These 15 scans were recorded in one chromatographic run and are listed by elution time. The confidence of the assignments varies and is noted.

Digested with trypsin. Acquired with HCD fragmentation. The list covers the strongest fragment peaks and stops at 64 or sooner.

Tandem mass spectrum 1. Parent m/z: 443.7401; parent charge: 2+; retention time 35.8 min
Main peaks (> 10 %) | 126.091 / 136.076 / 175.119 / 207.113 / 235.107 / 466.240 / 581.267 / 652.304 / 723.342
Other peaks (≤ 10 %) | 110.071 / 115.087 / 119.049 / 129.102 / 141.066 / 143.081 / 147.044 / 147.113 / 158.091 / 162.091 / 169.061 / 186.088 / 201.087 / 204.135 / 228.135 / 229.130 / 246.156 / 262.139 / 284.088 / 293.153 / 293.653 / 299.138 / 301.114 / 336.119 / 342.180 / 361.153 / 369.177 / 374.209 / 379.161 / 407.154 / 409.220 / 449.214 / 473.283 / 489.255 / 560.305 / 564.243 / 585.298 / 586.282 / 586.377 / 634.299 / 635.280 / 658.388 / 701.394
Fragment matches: y(1) +R at 175.119; y(2) +A at 246.156; y(4) +VQ at 473.283; y(6) +DL at 701.394; b(2) +AN at 186.088; b(3) +D at 301.114; y(2)-NH3 at 229.130; b(2)-NH3 at 169.061; b(3)-NH3 at 284.088; a(2) at 158.091
Peptide candidates: {"ANDLVQAR": "very likely, 90%"}

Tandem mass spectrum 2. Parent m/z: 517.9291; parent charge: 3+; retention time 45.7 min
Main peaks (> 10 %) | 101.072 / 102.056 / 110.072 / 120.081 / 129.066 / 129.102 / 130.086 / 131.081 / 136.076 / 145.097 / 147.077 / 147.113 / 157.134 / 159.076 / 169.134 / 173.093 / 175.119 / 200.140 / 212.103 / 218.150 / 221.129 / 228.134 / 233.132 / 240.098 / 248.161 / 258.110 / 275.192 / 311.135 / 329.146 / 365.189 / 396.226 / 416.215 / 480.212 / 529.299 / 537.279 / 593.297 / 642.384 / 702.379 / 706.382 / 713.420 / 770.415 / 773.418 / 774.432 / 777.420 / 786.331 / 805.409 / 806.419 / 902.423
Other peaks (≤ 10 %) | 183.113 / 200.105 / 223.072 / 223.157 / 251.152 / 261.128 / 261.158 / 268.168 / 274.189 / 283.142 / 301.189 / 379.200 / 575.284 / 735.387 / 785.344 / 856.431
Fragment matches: y(1) +K at 147.113; y(2) +N at 261.158; y(2)++ at 131.081; y(5) +NEA at 575.284; y(8) +PTE at 902.423; b(2) +TA at 173.093; b(5) +QVH at 537.279; y(1)-H2O at 129.102; y(1)-NH3 at 130.086; b(3)-H2O at 283.142; a(2) at 145.097; immonium Q at 101.072; immonium E at 102.056; immonium H at 110.072
Peptide candidates: {"TAQVHIPTENEANK": "very likely, 90%"}

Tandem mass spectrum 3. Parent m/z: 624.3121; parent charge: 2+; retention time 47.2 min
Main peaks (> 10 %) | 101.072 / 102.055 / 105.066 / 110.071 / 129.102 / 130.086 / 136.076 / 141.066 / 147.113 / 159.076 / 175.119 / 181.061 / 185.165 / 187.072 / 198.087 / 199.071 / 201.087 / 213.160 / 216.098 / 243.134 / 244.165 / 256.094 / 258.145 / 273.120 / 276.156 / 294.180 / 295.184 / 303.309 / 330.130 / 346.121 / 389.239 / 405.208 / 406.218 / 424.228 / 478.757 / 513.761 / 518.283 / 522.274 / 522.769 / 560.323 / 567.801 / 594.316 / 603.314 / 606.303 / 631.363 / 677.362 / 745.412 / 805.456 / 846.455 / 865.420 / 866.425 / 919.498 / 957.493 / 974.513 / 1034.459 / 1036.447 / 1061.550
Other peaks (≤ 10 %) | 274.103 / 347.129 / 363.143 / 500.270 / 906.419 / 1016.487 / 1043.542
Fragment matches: y(1) +K at 147.113; y(2) +E at 276.156; y(3) +I at 389.239; y(4) +E at 518.283; y(5) +I at 631.363; y(6) +N at 745.412; y(7) +T at 846.455; y(8) +Q at 974.513; y(9) +S at 1061.550; b(2) +GE at 187.072; b(3) +S at 274.103; y(1)-H2O at 129.102; y(1)-NH3 at 130.086; y(2)-H2O at 258.145; y(4)-H2O at 500.270; y(8)-NH3 at 957.493; y(8)-H2O++ at 478.757; y(9)-H2O at 1043.542; y(9)-H2O++ at 522.274; y(9)-NH3++ at 522.769; b(3)-H2O at 256.094; a(2) at 159.076; immonium Q at 101.072; immonium E at 102.055
Peptide candidates: {"GESQTNIEIEK": "near certain, 99%"}

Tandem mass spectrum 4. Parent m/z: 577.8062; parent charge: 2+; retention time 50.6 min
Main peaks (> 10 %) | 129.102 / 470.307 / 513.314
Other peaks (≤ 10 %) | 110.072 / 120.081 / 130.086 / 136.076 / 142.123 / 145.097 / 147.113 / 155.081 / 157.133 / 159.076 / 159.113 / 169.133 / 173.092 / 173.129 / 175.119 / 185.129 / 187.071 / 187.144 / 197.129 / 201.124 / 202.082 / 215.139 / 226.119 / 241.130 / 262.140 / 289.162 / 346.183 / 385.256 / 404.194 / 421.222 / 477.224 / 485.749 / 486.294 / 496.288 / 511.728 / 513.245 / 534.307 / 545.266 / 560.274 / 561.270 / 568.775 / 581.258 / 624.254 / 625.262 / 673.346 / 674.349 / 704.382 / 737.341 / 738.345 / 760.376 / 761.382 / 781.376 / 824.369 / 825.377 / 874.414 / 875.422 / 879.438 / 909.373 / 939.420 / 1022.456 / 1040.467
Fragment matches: y(1) +K at 147.113; y(2) +D at 262.140; y(6) at 704.382; y(7)++ +H at 421.222; y(8)++ +E at 485.749; b(2) +AL at 185.129; y(1)-H2O at 129.102; y(1)-NH3 at 130.086; a(2) at 157.133; immonium H at 110.072
Peptide candidates: {"ALEHLSEIDK": "very likely, 90%"}

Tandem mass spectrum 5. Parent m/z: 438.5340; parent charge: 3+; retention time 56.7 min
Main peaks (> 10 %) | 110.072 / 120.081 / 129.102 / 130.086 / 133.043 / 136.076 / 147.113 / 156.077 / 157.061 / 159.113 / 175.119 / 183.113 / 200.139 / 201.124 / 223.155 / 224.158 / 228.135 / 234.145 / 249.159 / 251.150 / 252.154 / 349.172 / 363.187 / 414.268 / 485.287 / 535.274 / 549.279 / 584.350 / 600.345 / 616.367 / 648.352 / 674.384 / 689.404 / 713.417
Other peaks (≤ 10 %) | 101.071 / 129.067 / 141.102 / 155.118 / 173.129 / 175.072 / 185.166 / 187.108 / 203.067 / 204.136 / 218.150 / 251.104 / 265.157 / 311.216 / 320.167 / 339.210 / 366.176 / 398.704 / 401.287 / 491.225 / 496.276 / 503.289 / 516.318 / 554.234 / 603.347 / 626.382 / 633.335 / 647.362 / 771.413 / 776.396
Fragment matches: y(1) +K at 147.113; y(2) +S at 234.145; y(4) +YV at 496.276; y(5) +H at 633.335; y(6)++ +Y at 398.704; y(1)-H2O at 129.102; y(1)-NH3 at 130.086; a(1) at 133.043; immonium H at 110.072; immonium Y at 136.076
Peptide candidates: {"C[+57.0215]DELYHYVSK": "near certain, 99%"}

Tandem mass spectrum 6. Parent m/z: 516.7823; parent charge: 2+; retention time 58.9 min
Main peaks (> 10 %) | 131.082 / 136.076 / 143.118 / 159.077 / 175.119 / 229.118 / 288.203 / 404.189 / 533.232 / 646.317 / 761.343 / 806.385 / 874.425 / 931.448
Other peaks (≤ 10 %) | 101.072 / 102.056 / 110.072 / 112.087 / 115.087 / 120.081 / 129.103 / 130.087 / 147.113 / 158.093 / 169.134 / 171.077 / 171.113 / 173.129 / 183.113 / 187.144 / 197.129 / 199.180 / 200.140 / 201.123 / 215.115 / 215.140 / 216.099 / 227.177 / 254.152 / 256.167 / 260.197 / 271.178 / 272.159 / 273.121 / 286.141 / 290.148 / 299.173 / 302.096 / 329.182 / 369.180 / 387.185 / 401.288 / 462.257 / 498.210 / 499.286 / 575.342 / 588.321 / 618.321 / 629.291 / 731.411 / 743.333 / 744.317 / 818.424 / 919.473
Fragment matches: y(1) +K at 147.113; y(2) +L at 260.197; y(4) +SD at 462.257; y(5) +I at 575.342; y(7) +NE at 818.424; y(8) +T at 919.473; b(2) +LT at 215.140; b(3) +N at 329.182; y(1)-H2O at 129.103; y(1)-NH3 at 130.087; b(2)-H2O at 197.129; a(2) at 187.144; immonium E at 102.056
Peptide candidates: {"LTNEISDLK": "very likely, 90%"}

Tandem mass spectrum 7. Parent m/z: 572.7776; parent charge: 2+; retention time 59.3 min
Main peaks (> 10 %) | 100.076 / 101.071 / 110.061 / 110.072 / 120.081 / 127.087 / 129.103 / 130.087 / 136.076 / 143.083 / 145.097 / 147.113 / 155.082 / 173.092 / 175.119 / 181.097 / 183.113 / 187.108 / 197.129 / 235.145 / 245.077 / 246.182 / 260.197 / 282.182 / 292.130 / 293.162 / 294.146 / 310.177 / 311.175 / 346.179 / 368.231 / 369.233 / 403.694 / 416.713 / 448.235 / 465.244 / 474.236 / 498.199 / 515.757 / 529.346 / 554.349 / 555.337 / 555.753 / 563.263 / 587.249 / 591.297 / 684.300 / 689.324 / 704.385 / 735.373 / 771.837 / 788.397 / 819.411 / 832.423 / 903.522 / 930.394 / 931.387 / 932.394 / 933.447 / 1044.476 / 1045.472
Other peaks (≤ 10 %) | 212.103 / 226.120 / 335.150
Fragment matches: y(1) +K at 147.113; y(2) +L at 260.197; y(5) +SDE at 591.297; y(6) +L at 704.385; y(7) +D at 819.411; y(8) +N at 933.447; y(9)++ +P at 515.757; b(2) +NP at 212.103; y(1)-H2O at 129.103; y(1)-NH3 at 130.087
Peptide candidates: {"NPNDLSDELK": "very likely, 90%"}

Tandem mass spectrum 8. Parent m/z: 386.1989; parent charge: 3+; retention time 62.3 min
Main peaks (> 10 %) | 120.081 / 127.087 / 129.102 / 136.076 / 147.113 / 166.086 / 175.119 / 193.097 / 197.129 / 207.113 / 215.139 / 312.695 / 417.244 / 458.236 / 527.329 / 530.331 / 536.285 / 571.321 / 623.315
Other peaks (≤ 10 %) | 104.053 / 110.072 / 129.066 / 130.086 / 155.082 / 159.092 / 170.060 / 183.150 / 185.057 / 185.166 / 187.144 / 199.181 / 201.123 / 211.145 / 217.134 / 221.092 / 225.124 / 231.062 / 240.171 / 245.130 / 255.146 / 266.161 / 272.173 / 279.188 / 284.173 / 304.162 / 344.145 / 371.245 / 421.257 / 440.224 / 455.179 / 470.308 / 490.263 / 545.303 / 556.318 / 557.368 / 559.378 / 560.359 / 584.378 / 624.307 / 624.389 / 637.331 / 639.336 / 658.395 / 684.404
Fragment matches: y(1) +K at 147.113; y(2) +H at 284.173; y(4) +SS at 458.236; y(5) +L at 571.321; y(6) +L at 684.404; y(1)-H2O at 129.102; y(1)-NH3 at 130.086; y(2)-H2O at 266.161; y(4)-H2O at 440.224; b(2)-H2O at 225.124; b(4)-H2O at 455.179; a(2) at 215.139; immonium H at 110.072
Peptide candidates: {"EIDDLLSSHK": "very likely, 90%"}

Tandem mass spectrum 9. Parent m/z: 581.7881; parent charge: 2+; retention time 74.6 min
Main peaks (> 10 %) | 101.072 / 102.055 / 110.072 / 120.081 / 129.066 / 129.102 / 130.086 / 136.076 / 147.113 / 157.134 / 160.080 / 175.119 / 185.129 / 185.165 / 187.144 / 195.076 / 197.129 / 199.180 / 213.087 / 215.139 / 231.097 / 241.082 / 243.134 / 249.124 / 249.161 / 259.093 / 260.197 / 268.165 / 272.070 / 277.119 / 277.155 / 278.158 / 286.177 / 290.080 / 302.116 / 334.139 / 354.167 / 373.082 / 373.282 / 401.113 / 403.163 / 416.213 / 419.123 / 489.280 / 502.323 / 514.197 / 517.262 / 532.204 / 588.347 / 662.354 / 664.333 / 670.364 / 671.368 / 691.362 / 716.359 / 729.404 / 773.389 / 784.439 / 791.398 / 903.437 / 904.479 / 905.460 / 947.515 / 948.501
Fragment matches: y(1) +K at 147.113; y(2) +I at 260.197; y(3) +L at 373.282; y(4) +E at 502.323; y(5) +C[+57.0215] at 662.354; y(6) +E at 791.398; y(7) +L at 904.479; y(8)++ +E at 517.262; b(2) +EE at 259.093; y(1)-H2O at 129.102; y(1)-NH3 at 130.086; y(6)-H2O at 773.389; b(2)-H2O at 241.082; b(3)-H2O at 354.167; a(1) at 102.055; a(2) at 231.097; int. EC[+57.0215]E-H2O at 401.113; int. LEC[+57.0215] at 403.163; int. EC[+57.0215]E at 419.123; int. ELEC[+57.0215] at 532.204
Peptide candidates: {"EELEC[+57.0215]ELIK": "near certain, 99%"}

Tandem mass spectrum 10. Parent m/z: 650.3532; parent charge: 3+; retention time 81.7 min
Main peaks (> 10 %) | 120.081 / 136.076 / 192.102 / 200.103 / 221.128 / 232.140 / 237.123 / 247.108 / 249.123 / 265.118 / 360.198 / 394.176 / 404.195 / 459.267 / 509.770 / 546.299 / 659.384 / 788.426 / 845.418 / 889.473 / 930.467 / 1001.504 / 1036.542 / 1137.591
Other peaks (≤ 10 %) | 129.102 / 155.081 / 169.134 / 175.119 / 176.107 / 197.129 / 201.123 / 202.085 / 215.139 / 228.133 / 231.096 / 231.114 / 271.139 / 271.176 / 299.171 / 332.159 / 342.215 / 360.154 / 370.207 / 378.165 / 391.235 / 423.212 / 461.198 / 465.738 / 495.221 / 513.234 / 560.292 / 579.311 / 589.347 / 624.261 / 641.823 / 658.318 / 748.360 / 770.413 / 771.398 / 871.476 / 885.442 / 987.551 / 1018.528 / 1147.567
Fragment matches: y(3) +PC[+57.0215]K at 404.195; y(7) at 748.360; y(8) +P at 845.418; y(8)++ at 423.212; y(1)-H2O at 129.102; b(5)-H2O at 579.311; b(9)-H2O at 987.551
Peptide candidates: {"EKEPLPPITVPVSSAPC[+57.0215]K": "toss-up, 60%"}

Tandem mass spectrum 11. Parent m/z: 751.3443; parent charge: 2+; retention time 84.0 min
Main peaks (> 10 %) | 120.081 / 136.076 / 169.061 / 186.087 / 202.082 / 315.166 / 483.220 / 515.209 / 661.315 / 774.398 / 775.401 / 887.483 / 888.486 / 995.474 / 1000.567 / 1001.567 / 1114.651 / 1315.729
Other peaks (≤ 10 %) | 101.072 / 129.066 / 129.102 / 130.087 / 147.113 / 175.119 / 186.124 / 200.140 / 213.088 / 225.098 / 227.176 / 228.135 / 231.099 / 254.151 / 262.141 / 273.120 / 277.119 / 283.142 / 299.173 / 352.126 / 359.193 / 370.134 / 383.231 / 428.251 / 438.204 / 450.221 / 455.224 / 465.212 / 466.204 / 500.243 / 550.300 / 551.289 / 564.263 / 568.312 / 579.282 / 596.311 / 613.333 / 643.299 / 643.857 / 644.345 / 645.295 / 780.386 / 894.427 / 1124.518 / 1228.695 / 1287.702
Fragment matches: y(1) +R at 175.119; y(4) +FLD at 550.300; y(6) +TE at 780.386; y(7) +N at 894.427; y(8) +T at 995.474; y(9) +E at 1124.518; b(2) +ET at 231.099; y(2)-NH3 at 273.120; b(2)-H2O at 213.088; immonium F at 120.081
Peptide candidates: {"ETFETNTEFLDR": "very likely, 90%"}
Apparently also in the isolation window: GQSNLILLPNSTDK/2 at m/z 750.41, with y(1) at 147.113; b(2) at 186.087; y(2) at 262.141; y(4) at 450.221; b(5) at 500.243; y(5) at 564.263; b(6) at 613.333; y(6) at 661.315; y(7) at 774.398; y(8) at 887.483; y(9) at 1000.567

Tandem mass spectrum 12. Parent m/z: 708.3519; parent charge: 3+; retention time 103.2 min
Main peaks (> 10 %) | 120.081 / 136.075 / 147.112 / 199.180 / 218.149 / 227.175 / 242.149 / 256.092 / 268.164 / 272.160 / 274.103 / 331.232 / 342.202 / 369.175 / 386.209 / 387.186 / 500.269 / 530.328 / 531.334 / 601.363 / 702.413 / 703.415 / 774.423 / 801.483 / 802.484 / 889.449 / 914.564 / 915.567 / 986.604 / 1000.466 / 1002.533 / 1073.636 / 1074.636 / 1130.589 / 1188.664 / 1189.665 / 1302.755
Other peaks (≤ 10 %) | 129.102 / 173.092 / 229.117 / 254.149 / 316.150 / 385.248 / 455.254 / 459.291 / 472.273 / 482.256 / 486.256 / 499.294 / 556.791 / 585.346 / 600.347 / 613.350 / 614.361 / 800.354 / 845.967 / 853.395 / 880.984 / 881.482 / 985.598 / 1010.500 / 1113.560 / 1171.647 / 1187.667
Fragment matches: y(1) +K at 147.112; y(7) at 853.395; y(8) +F at 1000.466; y(9) +L at 1113.560; b(7) at 800.354; b(9) +PL at 1010.500; y(1)-H2O at 129.102; immonium F at 120.081; immonium Y at 136.075
Peptide candidates: {"VDGVHYEPLLFNDNSYLK": "very likely, 90%"}

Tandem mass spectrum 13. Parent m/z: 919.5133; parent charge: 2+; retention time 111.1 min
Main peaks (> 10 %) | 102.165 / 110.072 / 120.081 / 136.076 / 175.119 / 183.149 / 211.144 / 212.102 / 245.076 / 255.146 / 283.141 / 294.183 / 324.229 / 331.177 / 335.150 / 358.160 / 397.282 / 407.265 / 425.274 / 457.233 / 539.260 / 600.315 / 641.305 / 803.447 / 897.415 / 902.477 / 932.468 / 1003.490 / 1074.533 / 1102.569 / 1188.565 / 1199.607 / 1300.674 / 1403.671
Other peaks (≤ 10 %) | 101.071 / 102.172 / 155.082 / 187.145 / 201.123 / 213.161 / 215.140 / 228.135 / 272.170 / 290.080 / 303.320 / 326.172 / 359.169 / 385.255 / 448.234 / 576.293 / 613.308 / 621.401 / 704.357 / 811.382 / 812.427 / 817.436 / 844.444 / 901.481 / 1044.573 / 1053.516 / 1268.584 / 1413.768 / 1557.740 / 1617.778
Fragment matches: y(7) at 803.447; y(10) +PSD at 1102.569; y(11) +P at 1199.607; y(11)++ at 600.315; y(12) +T at 1300.674; y(13) +L at 1413.768; b(2) +LT at 215.140; b(4) +PL at 425.274; b(3)-H2O at 294.183; b(4)-H2O at 407.265; b(6)-H2O at 621.401; a(2) at 187.145; a(4) at 397.282; int. PLL at 324.229
Peptide candidates: {"LTPLLTPPSDLTAEELK": "very likely, 90%"}

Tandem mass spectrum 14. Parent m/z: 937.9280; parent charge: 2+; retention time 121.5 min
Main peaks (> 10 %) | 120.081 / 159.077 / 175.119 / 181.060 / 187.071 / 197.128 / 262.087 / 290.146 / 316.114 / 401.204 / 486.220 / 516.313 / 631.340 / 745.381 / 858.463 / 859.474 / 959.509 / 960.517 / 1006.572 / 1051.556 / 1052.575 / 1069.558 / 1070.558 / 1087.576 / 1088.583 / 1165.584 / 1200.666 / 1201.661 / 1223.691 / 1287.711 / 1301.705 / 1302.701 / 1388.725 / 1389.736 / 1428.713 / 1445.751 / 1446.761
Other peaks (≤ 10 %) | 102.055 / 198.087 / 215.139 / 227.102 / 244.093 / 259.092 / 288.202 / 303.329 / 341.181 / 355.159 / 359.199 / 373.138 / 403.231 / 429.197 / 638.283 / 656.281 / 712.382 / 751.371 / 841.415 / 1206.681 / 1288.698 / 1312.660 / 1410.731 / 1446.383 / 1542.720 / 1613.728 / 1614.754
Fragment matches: y(1) +R at 175.119; y(2) +I at 288.202; y(5) +NYF at 712.382; y(6) +E at 841.415; y(8) +PL at 1051.556; y(9) +N at 1165.584; y(10) +F at 1312.660; y(12) +DD at 1542.720; y(13) +A at 1613.728; b(2) +NM[+15.9949] at 262.087; b(2)-CH4SO at 198.087; immonium E at 102.055; immonium F at 120.081
Peptide candidates: {"NM[+15.9949]ADDFNPLENYFIR": "very likely, 90%"}
Apparently also in the isolation window: GEEIGSTIQTLNDLIDR/2 at m/z 937.48, with b(2) at 187.071; y(2) at 290.146; b(3) at 316.114; y(3) at 403.231; b(4) at 429.197; b(5) at 486.220; y(4) at 516.313; y(5) at 631.340; y(6) at 745.381; y(7) at 858.463; y(8) at 959.509; y(9) at 1087.576; y(11) at 1301.705; y(13) at 1445.751

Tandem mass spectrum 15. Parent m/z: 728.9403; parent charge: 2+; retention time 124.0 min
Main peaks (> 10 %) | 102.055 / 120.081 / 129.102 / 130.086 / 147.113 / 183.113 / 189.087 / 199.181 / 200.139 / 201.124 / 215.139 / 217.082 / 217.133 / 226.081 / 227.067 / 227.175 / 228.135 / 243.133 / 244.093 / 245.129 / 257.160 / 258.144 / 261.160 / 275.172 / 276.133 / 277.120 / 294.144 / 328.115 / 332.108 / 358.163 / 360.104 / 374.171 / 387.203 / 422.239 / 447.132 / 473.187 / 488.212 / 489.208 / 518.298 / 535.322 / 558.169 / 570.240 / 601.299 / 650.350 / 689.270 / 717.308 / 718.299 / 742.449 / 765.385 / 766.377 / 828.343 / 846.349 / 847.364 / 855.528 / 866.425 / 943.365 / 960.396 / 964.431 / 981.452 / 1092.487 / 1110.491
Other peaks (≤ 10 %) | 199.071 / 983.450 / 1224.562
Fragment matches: y(1) +K at 147.113; y(2) +Q at 275.172; y(7) at 742.449; y(8) +L at 855.528; b(2) +IL at 227.175; y(1)-H2O at 129.102; y(1)-NH3 at 130.086; y(2)-H2O at 257.160; y(2)-NH3 at 258.144; a(2) at 199.181; immonium E at 102.055; immonium F at 120.081
Peptide candidates: {"ILFEVLGPSILQK": "very likely, 90%"}